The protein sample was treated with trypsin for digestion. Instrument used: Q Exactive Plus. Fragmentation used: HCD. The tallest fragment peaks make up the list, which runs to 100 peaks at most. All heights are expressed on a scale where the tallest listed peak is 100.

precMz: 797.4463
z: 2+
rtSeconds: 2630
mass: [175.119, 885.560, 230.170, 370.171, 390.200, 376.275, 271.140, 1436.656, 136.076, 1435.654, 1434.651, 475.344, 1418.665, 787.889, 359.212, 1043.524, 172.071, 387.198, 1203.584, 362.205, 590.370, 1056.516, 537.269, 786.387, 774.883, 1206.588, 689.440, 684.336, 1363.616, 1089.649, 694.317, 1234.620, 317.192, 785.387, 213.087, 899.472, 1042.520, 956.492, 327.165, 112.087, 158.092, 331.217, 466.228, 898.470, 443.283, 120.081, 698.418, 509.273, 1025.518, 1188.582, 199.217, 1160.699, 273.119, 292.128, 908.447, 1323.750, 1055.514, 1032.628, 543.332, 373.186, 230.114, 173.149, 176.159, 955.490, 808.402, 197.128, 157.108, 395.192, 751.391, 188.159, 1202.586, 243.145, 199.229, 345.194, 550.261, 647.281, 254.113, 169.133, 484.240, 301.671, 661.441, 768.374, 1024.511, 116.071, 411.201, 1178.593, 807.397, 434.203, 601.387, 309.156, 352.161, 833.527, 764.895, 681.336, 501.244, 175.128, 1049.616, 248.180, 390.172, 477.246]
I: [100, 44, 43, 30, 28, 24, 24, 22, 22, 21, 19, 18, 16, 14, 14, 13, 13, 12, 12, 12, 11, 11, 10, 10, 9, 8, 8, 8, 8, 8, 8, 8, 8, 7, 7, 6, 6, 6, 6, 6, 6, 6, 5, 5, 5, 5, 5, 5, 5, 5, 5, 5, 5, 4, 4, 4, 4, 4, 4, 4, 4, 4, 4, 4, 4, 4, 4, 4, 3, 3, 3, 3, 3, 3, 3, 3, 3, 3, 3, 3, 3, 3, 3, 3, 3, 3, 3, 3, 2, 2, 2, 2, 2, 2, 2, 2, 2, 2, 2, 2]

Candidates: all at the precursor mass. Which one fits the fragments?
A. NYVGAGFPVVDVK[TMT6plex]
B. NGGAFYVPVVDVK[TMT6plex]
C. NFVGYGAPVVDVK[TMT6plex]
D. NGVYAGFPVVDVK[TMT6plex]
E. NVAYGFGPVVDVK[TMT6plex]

Candidate D. Looking at matched b and y ions, we get 10 for A, 7 for B, 6 for C, 12 for D and 7 for E.

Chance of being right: 99%
Peaks accounted for: 885.560 y6; 230.170 cleaved tag; 376.275 y1; 271.140 b3; 136.076 Y immonium; 475.344 y2; 172.071 b2; 590.370 y3; 689.440 y4; 1089.649 y8; 443.283 y6(2+); 120.081 F immonium; 292.128 int. YAG; 1323.750 y10; 1032.628 y7; 373.186 int. AGFP; 243.145 a3; 254.113 b3-NH3; 434.203 b4